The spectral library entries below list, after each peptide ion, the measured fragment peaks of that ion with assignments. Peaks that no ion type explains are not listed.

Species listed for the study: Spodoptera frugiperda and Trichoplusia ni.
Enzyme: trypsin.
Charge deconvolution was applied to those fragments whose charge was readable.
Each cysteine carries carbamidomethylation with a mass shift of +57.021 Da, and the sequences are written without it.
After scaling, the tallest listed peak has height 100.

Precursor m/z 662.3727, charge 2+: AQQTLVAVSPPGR
• 171.113(6%) = int. VA
• 175.119(18%) = y1
• 183.076(6%) = b2-NH3
• 200.103(22%) = b2
• 212.104(6%) = int. QT-H2O
• 230.114(3%) = int. QT
• 270.181(6%) = int. VAV
• 328.162(14%) = b3
• 409.220(5%) = y4-NH3
• 426.246(51%) = y4
• 429.208(5%) = b4
• 513.281(53%) = y5
• 524.288(12%) = b5-H2O
• 612.352(31%) = y6
• 624.345(3%) = b6-NH3
• 683.383(100%) = y7
• 782.454(91%) = y8
• 895.536(38%) = y9
• 996.585(41%) = y10
• 1124.647(35%) = y11
ID confidence: near certain, 99%

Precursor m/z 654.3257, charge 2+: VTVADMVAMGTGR
• 143.118(4%) = int. VA-CO
• 161.074(4%) = int. MG-CO
• 171.113(4%) = int. VA
• 173.129(22%) = a2
• 183.113(18%) = b2-H2O
• 189.069(2%) = int. MG
• 201.124(24%) = b2
• 232.140(3%) = y2
• 272.161(3%) = int. TVA
• 282.181(26%) = b3-H2O
• 286.139(9%) = int. VAD
• 300.190(5%) = b3
• 371.228(3%) = b4
• 373.183(2%) = y4-NH3
• 387.187(4%) = int. TVAD
• 390.211(16%) = y4
• 417.181(5%) = int. VADM
• 468.249(2%) = b5-H2O
• 486.255(3%) = b5
• 504.222(1%) = y5-NH3
• 521.250(19%) = y5
• 592.287(54%) = y6
• 599.286(4%) = b6-H2O
• 691.356(42%) = y7
• 822.397(40%) = y8
• 937.423(75%) = y9
• 1008.461(100%) = y10
• 1107.527(50%) = y11
• 1208.580(11%) = y12
ID confidence: near certain, 99%

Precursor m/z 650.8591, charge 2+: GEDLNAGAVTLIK
• 129.102(5%) = y1-H2O
• 130.086(6%) = y1-NH3
• 147.113(14%) = y1
• 159.077(19%) = a2
• 186.087(5%) = int. NA
• 187.072(37%) = b2
• 201.124(22%) = int. VT
• 227.066(4%) = int. ED-H2O
• 228.134(7%) = int. LN
• 229.118(7%) = int. DL
• 245.077(5%) = int. ED
• 260.197(13%) = y2
• 284.087(10%) = b3-H2O
• 302.099(94%) = b3
• 314.146(7%) = int. NAGA
• 329.183(4%) = int. GAVT
• 343.160(7%) = int. DLN
• 373.280(10%) = y3
• 387.188(13%) = a4
• 415.183(7%) = b4
• 474.329(27%) = y4
• 512.202(9%) = b5-NH3
• 573.397(15%) = y5
• 583.238(5%) = b6-NH3
• 600.263(8%) = b6
• 644.439(9%) = y6
• 701.458(90%) = y7
• 772.494(78%) = y8
• 869.516(16%) = y9-NH3
• 886.537(100%) = y9
• 999.619(16%) = y10
• 1097.613(4%) = y11-NH3
• 1114.653(22%) = y11
ID confidence: near certain, 99%

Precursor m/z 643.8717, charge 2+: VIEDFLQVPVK
• 120.081(7%) = F immonium
• 129.102(3%) = y1-H2O
• 130.087(2%) = y1-NH3
• 147.113(9%) = y1
• 169.133(6%) = int. VP-CO
• 185.165(82%) = a2
• 197.129(8%) = int. VP
• 213.160(27%) = b2
• 215.139(5%) = int. IE-CO
• 242.150(6%) = int. LQ
• 243.134(5%) = int. IE
• 343.235(62%) = y3
• 358.159(6%) = int. IED
• 389.219(2%) = int. FLQ
• 392.148(11%) = int. EDF
• 442.305(14%) = y4
• 457.234(4%) = b4
• 553.343(2%) = y5-NH3
• 570.365(9%) = y5
• 586.296(2%) = b5-H2O
• 683.444(15%) = y6
• 830.516(9%) = y7
• 945.542(30%) = y8
• 1041.561(14%) = b9
• 1056.572(9%) = y9-H2O
• 1074.586(100%) = y9
ID confidence: near certain, 99%

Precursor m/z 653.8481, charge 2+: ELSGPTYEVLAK
• 127.087(3%) = int. GP-CO
• 129.102(5%) = y1-H2O
• 130.087(4%) = y1-NH3
• 145.061(3%) = int. SG
• 147.113(10%) = y1
• 155.082(3%) = int. GP
• 171.113(5%) = int. PT-CO
• 181.097(3%) = int. PT-H2O
• 199.108(5%) = int. PT
• 215.139(89%) = a2
• 218.150(16%) = y2
• 225.124(16%) = b2-H2O
• 243.134(18%) = b2
• 256.130(3%) = int. GPT
• 293.112(3%) = int. YE
• 312.155(12%) = b3-H2O
• 330.167(2%) = b3
• 331.234(16%) = y3
• 343.161(3%) = int. SGPT
• 369.177(5%) = b4-H2O
• 392.184(5%) = int. YEV
• 430.303(14%) = y4
• 491.215(9%) = int. PTYE
• 559.345(20%) = y5
• 567.281(3%) = b6-H2O
• 590.281(10%) = int. PTYEV
• 703.364(4%) = int. PTYEVL
• 722.410(38%) = y6
• 805.446(7%) = y7-H2O
• 823.458(33%) = y7
• 902.501(5%) = y8-H2O
• 920.510(100%) = y8
• 959.525(8%) = y9-H2O
• 977.532(45%) = y9
• 1046.553(12%) = y10-H2O
• 1064.563(100%) = y10
ID confidence: near certain, 99%

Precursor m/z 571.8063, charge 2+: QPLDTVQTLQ
• 130.050(43%) = y1-NH3
• 147.077(100%) = y1
• 187.145(4%) = int. TL-CO
• 201.124(3%) = int. TV
• 209.093(5%) = b2-NH3
• 215.139(4%) = int. TL
• 228.134(3%) = int. VQ
• 260.160(16%) = y2
• 326.174(5%) = int. PLD
• 330.166(4%) = int. LDT
• 427.219(4%) = int. PLDT
• 437.204(4%) = b4-NH3
• 454.231(3%) = b4
• 537.273(4%) = b5-H2O
• 538.248(19%) = b5-NH3
• 555.271(6%) = b5
• 636.339(20%) = b6-H2O
• 637.325(11%) = b6-NH3
• 654.354(20%) = b6
• 764.393(21%) = b7-H2O
• 782.403(18%) = b7
• 865.443(44%) = b8-H2O
• 883.452(12%) = b8
• 978.522(3%) = b9-H2O
ID confidence: near certain, 99%